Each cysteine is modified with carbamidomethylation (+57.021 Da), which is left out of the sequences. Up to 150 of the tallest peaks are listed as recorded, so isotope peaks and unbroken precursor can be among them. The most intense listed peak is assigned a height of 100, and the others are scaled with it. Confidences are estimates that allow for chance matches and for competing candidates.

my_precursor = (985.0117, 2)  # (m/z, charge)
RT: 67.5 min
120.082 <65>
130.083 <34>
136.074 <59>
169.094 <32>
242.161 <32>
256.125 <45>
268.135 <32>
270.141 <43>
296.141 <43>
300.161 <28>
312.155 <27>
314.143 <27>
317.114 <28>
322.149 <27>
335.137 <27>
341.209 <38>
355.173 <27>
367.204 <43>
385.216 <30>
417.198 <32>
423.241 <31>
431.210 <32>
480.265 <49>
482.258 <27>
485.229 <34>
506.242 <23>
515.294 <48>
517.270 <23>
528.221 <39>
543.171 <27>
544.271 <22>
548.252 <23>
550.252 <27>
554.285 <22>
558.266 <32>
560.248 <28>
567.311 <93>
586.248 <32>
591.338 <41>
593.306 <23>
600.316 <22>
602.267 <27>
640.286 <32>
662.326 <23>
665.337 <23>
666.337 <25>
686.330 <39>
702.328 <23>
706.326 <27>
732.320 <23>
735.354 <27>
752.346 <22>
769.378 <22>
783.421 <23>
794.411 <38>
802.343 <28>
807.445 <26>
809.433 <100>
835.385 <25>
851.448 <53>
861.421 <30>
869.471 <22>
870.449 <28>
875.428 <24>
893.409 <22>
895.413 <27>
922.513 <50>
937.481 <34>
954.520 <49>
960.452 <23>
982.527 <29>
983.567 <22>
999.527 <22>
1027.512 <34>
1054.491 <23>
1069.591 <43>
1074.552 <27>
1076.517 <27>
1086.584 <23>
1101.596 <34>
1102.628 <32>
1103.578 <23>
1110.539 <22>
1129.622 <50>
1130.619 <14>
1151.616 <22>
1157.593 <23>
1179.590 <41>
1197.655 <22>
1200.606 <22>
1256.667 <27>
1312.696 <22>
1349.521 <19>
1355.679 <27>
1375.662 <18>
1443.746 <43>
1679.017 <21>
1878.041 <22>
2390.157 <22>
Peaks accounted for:
| m/z | ion |
|---|---|
| 809.433 | y7+ |
| 567.311 | y5+ |
| 120.082 | imm(F) |
| 136.074 | imm(Y) |
| 922.513 | y8+ |
| 367.204 | y3+ |
| 1069.591 | y9+ |
| 1443.746 | y12+ |
| 1197.655 | y10+ |
| 1312.696 | y11+ |
Plausible peptides:
- LVQGQMDQFILESIGYK - confident, 99%
Elemental formula: C89H141N21O27S
Monoisotopic mass: 1968.0026 Da
Mass error: +3.1 ppm
Matched intensity: 17%
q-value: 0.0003
Protein match: Alpha-1,3-mannosyl-glycoprotein 4-beta-N-acetylglucosaminyltransferase-like protein MGAT4E (Mgat4e, A6H684)
Organism: Mus musculus
Neutral mass: 1968.009 Da

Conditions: Sample from Mus musculus. The study seeks interaction partners of the testis serine protease PRSS37. GFP immunoprecipitations from testis lysates of PRSS37-EGFP knock-in heterozygous mice (three) were compared with those from pAcr-EGFP transgenic mice (three), which served as negative controls for nonspecific binding to anti-GFP beads. Sample details: material: testis; genotype: PRSS37-EGFP knock-in heterozygous; extract: anti-GFP immunoprecipitation. Protease used: trypsin. The data come from TripleTOF 5600.